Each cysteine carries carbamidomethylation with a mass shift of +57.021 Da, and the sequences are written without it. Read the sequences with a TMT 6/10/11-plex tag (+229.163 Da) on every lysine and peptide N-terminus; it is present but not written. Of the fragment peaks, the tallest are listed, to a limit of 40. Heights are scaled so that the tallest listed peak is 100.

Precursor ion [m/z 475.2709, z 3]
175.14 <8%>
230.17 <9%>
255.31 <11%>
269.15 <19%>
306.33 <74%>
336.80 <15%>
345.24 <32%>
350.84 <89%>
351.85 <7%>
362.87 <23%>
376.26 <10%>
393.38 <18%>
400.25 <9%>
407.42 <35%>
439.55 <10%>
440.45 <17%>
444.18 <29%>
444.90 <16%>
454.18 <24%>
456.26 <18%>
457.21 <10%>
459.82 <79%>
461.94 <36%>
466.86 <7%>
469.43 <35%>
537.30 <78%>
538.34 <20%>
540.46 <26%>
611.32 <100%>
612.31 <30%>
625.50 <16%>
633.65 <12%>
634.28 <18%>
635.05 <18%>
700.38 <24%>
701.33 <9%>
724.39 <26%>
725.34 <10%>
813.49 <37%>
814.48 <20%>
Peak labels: 175.14 = y1 | 269.15 = b3++ | 306.33 = y5++ | 345.24 = y3 | 350.84 = b4++ | 362.87 = y6++ | 400.25 = b2 | 407.42 = b5++ | 444.18 = y7++ | 456.26 = y4-H2O | 466.86 = b6-H2O++ | 469.43 = precursor-H2O+++ | 537.30 = b3 | 538.34 = b3 isotope | 540.46 = b7++ | 611.32 = y5 | 612.31 = y5 isotope | 625.50 = b9++ | 700.38 = b4 | 701.33 = b4 isotope | 724.39 = y6 | 725.34 = y6 isotope | 813.49 = b5 | 814.48 = b5 isotope
Putative IDs:
- LGHYLHEVAR (confidence 0.99)
Mods: only the fixed ones
Molecular formula: C62[13C]4H103N18[15N]O16
Explained intensity: 71%
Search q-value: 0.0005
Protein match: Albumin (Alb, P02770)
Protein positions: 159-168
Species: Rattus norvegicus

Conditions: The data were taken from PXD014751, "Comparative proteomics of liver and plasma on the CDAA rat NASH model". This sample is of Rattus norvegicus origin. Experimental condition: strain: Han Wistar (RjHan:WI); time: 12 weeks on diet; diet: CDAA and CSAA animals mixed in one TMT plex. The digestion used trypsin. Instrument: Orbitrap Fusion Lumos, CID. Fragments were measured at unit resolution, so match them within 0.5 m/z.